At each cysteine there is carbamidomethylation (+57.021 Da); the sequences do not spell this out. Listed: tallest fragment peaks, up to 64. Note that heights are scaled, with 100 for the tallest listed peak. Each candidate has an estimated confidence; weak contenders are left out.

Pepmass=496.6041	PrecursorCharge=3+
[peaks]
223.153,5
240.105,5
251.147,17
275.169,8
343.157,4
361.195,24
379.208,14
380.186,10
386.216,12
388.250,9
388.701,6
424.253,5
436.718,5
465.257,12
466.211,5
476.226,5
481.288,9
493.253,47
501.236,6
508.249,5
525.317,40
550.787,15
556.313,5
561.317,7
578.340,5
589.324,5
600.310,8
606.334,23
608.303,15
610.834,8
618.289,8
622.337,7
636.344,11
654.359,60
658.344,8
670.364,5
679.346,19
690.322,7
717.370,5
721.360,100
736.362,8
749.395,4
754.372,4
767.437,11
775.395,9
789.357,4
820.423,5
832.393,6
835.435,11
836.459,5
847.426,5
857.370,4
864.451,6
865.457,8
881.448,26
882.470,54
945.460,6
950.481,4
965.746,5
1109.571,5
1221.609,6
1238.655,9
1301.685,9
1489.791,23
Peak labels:
223.153,a2+
251.147,b2+
275.169,y3+
361.195,b3-H2O+
379.208,b3+
388.250,y4+
465.257,a4+
476.226,b4-NH3+
493.253,b4+
525.317,y5+
550.787,b9++
578.340,a5+
606.334,b5+
654.359,y6+
721.360,b6+
767.437,y7+
864.451,y8-H2O+
865.457,y8-NH3+
882.470,y8+
Peptide call: HIQNIDIQ(+0.98)HLAGK (prob. 99%)
Mass error: +0.8 ppm
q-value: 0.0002
Measured neutral mass: 1486.790 Da
Residues the ladder does not order: H1-I2, A11-K13

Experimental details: Material from Homo sapiens was analysed. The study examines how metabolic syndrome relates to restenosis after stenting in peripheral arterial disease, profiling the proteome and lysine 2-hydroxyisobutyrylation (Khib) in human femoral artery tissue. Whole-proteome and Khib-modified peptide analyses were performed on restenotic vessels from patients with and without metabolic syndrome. The peptides come from proteins digested with trypsin. Instrument used: timsTOF Pro. The peak lists were processed by MaxQuant, which moves fragments of known charge to their 1+ m/z.